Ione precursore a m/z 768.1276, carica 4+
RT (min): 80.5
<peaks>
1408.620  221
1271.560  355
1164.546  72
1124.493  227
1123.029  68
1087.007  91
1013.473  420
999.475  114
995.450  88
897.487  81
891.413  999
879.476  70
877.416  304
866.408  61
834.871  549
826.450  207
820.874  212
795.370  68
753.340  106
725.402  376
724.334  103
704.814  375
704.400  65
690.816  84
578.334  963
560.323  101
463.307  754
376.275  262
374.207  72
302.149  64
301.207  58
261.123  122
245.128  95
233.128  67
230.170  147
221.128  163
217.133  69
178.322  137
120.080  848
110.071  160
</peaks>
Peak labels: no assignments
Possible peptides: no confident match
Neutral mass: 3068.481 Da

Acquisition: Sample species: Mus musculus. Conditions of this sample: strain: C57BL/6J; material: quadriceps muscle; extract: TiO2 phosphopeptide enrichment (acetyl-lysine flow-through); sex: female; mixed groups: young, aged, aged + Corylin, pooled reference. Digested with trypsin. Instrument used: Orbitrap Fusion Lumos.